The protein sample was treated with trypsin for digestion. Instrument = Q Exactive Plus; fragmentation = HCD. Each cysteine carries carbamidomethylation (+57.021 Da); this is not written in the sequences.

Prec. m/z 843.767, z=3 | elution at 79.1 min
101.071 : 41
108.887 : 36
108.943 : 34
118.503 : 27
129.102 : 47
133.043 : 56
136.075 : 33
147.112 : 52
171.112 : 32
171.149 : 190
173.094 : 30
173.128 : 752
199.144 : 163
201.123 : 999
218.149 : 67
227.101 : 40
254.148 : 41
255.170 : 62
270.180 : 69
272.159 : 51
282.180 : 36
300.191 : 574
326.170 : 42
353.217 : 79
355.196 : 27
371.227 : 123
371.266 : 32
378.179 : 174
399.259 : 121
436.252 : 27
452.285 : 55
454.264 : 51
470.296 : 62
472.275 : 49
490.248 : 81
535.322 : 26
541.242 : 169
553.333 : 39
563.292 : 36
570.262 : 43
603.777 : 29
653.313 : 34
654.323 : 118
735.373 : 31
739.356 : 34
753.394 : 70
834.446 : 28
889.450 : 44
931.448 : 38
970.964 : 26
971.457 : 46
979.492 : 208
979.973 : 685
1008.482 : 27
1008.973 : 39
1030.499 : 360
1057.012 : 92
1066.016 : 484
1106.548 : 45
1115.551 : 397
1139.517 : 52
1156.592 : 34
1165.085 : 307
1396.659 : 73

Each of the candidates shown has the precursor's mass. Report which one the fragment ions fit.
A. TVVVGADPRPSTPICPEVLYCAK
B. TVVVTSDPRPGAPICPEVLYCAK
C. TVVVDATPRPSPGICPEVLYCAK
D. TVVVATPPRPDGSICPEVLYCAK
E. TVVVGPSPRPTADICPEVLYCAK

Choice D, TVVVATPPRPDGSICPEVLYCAK. For the b and y ions, the match counts are 17 for A, 18 for B, 17 for C, 21 for D and 18 for E.

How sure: 99%
Annotated peaks:
- y1-H2O, 129.10
- immonium C(cam), 133.04
- immonium Y, 136.08
- y1, 147.11
- int. VA, 171.11
- int. VV-CO, 171.15
- a2, 173.13
- int. VV, 199.14
- b2, 201.12
- y2, 218.15
- int. PE, 227.10
- int. VAT-H2O, 254.15
- int. VVA, 270.18
- int. VAT, 272.16
- b3-H2O, 282.18
- b3, 300.19
- int. PEV, 326.17
- int. VVAT, 371.23
- a4, 371.27
- y3, 378.18
- b4, 399.26
- b5-H2O, 452.29
- b5, 470.30
- y8^2, 490.25
- y4, 541.24
- b6-H2O, 553.33
- int. PPRPD, 563.29
- y9^2, 570.26
- y5, 654.32
- y6, 753.39
- y16^2, 931.45
- y17-H2O^2, 970.96
- y17-NH3^2, 971.46
- y8, 979.49
- y17^2, 979.97
- y18^2, 1030.50
- y19-H2O^2, 1057.01
- y19^2, 1066.02
- y20-H2O^2, 1106.55
- y20^2, 1115.55
- y9, 1139.52
- y21^2, 1165.09
- y12, 1396.66